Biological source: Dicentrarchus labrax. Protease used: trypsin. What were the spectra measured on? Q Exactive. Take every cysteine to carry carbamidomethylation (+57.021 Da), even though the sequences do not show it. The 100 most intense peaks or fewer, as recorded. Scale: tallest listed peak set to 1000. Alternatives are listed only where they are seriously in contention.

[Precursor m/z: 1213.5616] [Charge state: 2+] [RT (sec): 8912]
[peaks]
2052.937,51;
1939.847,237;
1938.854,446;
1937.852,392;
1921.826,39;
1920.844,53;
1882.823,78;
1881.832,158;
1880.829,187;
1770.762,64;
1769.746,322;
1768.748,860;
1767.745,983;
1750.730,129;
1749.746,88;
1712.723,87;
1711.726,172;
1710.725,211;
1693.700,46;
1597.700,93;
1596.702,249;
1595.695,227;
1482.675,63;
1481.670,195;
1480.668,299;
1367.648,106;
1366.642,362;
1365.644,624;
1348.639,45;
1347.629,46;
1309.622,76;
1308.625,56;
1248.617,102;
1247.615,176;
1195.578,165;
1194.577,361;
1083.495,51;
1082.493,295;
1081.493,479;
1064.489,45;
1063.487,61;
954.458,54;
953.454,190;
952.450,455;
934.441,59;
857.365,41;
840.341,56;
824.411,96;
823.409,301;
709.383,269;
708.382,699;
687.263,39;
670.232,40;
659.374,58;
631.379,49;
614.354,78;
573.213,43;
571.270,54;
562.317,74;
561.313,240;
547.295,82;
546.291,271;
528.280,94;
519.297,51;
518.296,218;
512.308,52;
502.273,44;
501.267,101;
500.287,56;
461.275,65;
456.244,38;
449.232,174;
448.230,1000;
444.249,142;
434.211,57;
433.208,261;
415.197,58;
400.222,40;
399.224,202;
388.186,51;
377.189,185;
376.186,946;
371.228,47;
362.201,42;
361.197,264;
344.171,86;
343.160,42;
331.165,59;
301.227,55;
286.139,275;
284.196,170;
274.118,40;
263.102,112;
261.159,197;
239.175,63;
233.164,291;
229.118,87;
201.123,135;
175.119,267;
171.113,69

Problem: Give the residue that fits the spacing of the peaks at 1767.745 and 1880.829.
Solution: Observed 113.084, residue mass 113.084, matched to leucine or isoleucine (L/I).

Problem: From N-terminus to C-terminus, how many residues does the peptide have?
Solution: Number of residues: 21.

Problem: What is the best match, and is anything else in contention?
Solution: IFDLGLGDDDGNLEEDFISWR [firm, 99%]

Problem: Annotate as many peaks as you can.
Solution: {"448.230": "y3", "1767.745": "y15", "376.186": "b3", "1768.748": "y15 iso1", "708.382": "y5", "1365.644": "y11", "1081.493": "y8", "952.450": "y7", "1938.854": "y17 iso1", "1937.852": "y17", "1366.642": "y11 iso1", "1194.577": "y9", "1769.746": "y15 iso2", "823.409": "y6", "1480.668": "y12", "1082.493": "y8 iso1", "233.164": "a2", "286.139": "int(DLG)", "546.291": "b5", "709.383": "y5 iso1", "175.119": "y1", "361.197": "y2", "433.208": "int(FDLG)", "1596.702": "y13 iso1", "561.313": "y4", "1939.847": "y17 iso2", "1595.695": "y13", "518.296": "a5", "1710.725": "y14", "399.224": "int(DLGL)", "261.159": "b2", "1481.670": "y12 iso1", "953.454": "y7 iso1", "1880.829": "y16", "377.189": "b3 iso1", "449.232": "y3 iso1", "1711.726": "y14 iso1", "284.196": "int(LGL)", "1195.578": "y9 iso1", "1881.832": "y16 iso1", "201.123": "int(IS)", "1750.730": "y15-NH3", "263.102": "int(FD)", "1367.648": "y11 iso2", "824.411": "y6 iso1", "528.280": "b5-H2O", "1597.700": "y13 iso2", "1749.746": "y15-H2O", "229.118": "int(DL)", "1712.723": "y14 iso2", "344.171": "y2-NH3", "547.295": "b5 iso1", "1882.823": "y16 iso2", "1309.622": "y10 iso1", "562.317": "y4 iso1", "171.113": "int(LG)", "1770.762": "y15 iso3", "1482.675": "y12 iso2", "1063.487": "y8-H2O", "934.441": "y7-H2O", "659.374": "b6", "434.211": "int(FDLG) iso1", "1308.625": "y10", "954.458": "y7 iso2", "1083.495": "y8 iso2", "519.297": "a5 iso1", "631.379": "a6", "1347.629": "y11-H2O", "1693.700": "y14-NH3", "1348.639": "y11-H2O iso1", "1064.489": "y8-H2O iso1", "343.160": "int(GLGD)", "362.201": "y2 iso1", "274.118": "int(SW)"}